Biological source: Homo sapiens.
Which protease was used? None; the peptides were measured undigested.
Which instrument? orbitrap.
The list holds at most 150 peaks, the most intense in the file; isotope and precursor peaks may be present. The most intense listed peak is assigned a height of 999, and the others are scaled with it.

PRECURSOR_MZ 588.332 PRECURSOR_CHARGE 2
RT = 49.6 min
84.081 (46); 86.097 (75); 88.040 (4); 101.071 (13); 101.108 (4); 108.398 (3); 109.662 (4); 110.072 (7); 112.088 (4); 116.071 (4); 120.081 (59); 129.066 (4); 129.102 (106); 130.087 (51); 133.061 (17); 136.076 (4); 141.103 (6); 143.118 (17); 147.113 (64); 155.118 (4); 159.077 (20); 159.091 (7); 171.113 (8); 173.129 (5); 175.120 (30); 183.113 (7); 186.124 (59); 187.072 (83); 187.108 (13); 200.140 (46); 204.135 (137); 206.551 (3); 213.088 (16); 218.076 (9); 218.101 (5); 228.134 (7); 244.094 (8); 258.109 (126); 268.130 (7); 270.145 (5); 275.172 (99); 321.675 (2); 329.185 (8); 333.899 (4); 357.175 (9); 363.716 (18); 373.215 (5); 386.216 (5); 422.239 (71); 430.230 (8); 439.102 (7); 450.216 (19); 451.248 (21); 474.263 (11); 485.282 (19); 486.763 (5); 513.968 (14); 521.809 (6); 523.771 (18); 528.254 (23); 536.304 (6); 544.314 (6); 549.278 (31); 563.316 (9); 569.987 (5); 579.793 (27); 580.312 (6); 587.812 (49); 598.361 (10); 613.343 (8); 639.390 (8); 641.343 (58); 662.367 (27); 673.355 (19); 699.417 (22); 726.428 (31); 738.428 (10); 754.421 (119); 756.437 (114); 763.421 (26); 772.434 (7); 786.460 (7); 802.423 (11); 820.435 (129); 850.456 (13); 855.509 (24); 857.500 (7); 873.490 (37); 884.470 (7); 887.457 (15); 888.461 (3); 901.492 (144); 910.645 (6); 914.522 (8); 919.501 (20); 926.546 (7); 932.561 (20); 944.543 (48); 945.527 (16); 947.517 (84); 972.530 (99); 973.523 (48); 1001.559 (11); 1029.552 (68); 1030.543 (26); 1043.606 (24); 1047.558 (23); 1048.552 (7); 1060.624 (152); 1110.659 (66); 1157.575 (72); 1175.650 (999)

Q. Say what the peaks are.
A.
147.11  y1
204.14  y2
275.17  y3
422.24  y4
932.56  y8
1060.62  y9
244.09  b2
528.25  b4
641.34  b5
754.42  b6
901.49  b7
451.25  b7²⁺
972.53  b8
486.76  b8²⁺
1029.55  b9
129.10  y1-H2O
130.09  y1-NH3
186.12  y2-H2O
187.11  y2-NH3
1043.61  y9-NH3
884.47  b7-NH3
88.04  a1
613.34  a5
726.43  a6
873.49  a7
1001.56  a9
1175.65  prec
84.08  immonium K-NH3
86.10  immonium L/I
101.07  immonium Q
101.11  immonium K
112.09  immonium R-NH3
120.08  immonium F

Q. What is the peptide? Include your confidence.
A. DQQRLIFAGK
Posterior probability: 99%

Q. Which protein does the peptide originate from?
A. Ubiquitin-ribosomal protein eL40 fusion protein (UBA52, P62987), residues 39 to 48; number of other genes with the same peptide: 3.